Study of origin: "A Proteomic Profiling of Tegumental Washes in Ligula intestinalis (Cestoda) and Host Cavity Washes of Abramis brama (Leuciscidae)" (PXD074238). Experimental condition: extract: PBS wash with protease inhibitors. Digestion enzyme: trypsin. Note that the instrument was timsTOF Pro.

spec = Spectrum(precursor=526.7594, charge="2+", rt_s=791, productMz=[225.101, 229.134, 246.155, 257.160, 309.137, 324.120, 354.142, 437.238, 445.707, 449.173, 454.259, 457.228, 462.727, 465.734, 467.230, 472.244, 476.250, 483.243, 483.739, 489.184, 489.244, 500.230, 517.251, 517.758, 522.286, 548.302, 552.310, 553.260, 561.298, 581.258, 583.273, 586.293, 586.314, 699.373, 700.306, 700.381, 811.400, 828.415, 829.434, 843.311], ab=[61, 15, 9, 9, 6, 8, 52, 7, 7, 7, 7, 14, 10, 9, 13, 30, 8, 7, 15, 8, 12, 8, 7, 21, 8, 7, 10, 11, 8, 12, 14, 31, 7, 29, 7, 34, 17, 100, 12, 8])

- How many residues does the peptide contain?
  The peptide has 9 residues.

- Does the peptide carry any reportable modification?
  No reportable modification.

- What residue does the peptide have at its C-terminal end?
  Arginine, written R.

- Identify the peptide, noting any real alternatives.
  1) SHELNPEAR 0.99

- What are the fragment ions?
  828.42 = y7; 225.10 = b2; 354.14 = b3; 586.29 = y5; 472.24 = y4; 699.37 = y6; 517.76 = parent-H2O++; 811.40 = y7-NH3; 467.23 = b4; 581.26 = b5; 246.16 = y2; 483.24 = y8++